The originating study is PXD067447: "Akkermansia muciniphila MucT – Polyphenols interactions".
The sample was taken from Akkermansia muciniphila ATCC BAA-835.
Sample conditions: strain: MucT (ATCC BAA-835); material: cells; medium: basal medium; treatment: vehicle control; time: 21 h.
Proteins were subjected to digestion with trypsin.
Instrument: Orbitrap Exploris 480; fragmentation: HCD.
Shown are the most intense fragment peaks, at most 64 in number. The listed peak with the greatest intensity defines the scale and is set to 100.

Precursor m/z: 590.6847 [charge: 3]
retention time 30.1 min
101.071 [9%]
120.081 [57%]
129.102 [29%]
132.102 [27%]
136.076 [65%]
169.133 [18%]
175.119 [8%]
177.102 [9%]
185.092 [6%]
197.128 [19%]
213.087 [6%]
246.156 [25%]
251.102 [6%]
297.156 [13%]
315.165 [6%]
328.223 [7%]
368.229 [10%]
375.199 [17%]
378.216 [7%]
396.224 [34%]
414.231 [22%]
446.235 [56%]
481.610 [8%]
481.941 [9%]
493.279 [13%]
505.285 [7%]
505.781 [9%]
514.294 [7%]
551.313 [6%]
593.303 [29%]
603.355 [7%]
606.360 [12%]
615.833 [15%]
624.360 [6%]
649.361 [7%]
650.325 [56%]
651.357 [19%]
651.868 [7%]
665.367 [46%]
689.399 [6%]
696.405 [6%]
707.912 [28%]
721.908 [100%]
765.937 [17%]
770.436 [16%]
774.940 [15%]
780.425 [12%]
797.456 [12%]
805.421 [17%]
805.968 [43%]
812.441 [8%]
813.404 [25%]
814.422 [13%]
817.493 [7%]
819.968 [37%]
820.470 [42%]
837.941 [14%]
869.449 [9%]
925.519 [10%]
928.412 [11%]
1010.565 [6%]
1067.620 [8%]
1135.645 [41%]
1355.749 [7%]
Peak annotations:
| m/z | ion |
|---|---|
| 132.102 | y1 +I |
| 328.223 | y3 +PV |
| 551.313 | b9(2+) |
| 615.833 | b10(2+) +E |
| 665.367 | b11(2+) +V |
| 721.908 | b12(2+) +I |
| 770.436 | b13(2+) +P |
| 819.968 | b14(2+) +V |
| 120.081 | imm F |
| 820.470 | b14(2+) 13C |
Likeliest peptide: LAKVRFDRDEVIPVI 90%
Modified residues: none | Calculated monoisotopic mass: 1769.0200 Da | Precursor mass error: +7.0 ppm | Intensity explained: 29% | Bonds covered: 6 of 14 | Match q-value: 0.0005 | Taxon: Akkermansia muciniphila | Order taken from the database: L1-D9
Probable second peptide in the scan: EGKVPLQTLRTPIDYGFAEAR/4 at m/z 591.07, with y1 175.119, y2 246.156, b3 315.165, y3 375.199, b4 414.231, y4 446.235, y5 593.303, y6 650.325, y8 928.412